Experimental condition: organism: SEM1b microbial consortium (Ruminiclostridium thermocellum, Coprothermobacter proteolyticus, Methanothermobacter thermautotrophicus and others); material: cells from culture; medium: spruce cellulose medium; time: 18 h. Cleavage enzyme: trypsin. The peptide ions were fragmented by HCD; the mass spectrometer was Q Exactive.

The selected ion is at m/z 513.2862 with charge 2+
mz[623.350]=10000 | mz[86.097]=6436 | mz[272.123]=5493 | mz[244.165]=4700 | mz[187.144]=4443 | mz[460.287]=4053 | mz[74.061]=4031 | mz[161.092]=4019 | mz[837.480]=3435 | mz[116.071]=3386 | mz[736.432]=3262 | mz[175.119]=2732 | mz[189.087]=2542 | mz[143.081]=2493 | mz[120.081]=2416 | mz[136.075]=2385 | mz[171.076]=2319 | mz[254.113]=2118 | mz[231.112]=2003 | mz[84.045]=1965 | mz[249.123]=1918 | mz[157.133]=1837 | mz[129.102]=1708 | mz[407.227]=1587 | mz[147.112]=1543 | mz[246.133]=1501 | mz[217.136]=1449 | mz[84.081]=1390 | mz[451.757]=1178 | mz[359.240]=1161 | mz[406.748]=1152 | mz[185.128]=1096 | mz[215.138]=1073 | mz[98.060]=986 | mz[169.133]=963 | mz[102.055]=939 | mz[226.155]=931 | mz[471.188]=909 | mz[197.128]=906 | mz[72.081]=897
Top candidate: STTLYTALR, 99%
Formula: C45H76N12O15
Theoretical neutral mass: 1024.5553 Da
Mass error: +2.5 ppm
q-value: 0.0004
Stretches of unproven order: S1-T2, A7-L8
Annotation:
| m/z | ion |
|---|---|
| 175.119 | y1 |
| 359.240 | y3 |
| 460.287 | y4 |
| 623.350 | y5 |
| 736.432 | y6 |
| 837.480 | y7 |
| 189.087 | b2 |
| 171.076 | b2-H2O |
| 272.123 | b3-H2O |
| 161.092 | a2 |
| 157.133 | internal-AL-CO |
| 185.128 | internal-AL |
| 187.144 | internal-TL-CO |
| 197.128 | internal-TL-H2O |
| 215.138 | internal-TL |
| 74.061 | imm T |
| 86.097 | imm L/I |
| 136.075 | imm Y |